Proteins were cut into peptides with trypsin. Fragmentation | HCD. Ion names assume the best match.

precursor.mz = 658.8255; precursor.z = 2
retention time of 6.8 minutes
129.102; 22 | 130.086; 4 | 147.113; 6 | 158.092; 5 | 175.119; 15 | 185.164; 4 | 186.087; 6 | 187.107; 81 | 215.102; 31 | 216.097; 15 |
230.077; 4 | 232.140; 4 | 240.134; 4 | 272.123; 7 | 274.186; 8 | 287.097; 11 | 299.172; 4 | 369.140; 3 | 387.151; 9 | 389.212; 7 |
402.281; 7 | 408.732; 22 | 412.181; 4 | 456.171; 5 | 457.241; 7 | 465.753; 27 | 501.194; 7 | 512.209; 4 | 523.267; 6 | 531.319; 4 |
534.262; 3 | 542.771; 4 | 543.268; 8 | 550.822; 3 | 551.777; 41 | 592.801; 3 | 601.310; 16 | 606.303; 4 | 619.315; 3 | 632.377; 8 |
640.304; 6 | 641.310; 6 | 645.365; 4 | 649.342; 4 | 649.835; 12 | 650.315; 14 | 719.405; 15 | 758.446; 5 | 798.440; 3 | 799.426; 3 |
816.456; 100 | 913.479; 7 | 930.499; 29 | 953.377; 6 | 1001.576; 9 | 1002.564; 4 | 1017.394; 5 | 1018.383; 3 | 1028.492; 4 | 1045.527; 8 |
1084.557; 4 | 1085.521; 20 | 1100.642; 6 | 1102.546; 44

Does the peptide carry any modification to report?
No, nothing to report.

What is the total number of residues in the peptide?
The peptide is 12 residues long.

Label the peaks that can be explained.
175.119	y1
274.186	y2
402.281	y3
531.319	y4
632.377	y5
719.405	y6
816.456	y7
408.732	y7^2
930.499	y8
465.753	y8^2
1045.527	y9
523.267	y9^2
1102.546	y10
551.777	y10^2
601.310	y11^2
215.102	b2
272.123	b3
387.151	b4
501.194	b5
158.092	y1-NH3
798.440	y7-H2O
799.426	y7-NH3
913.479	y8-NH3
457.241	y8-NH3^2
1028.492	y9-NH3
1085.521	y10-NH3
542.771	y10-H2O^2
543.268	y10-NH3^2
592.801	y11-NH3^2
369.140	b4-H2O
187.107	a2
650.315	prec-NH3^2
230.077	internal-DN
287.097	internal-GDN

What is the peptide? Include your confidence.
DVGDNPSTEKVR - 0.99
Another precursor seems to contribute: SQVGSVIGQKGQK [z=2] - y1 147.113, b2 216.097, y6 645.365, y7 758.446, y10 1001.576, y11 1100.642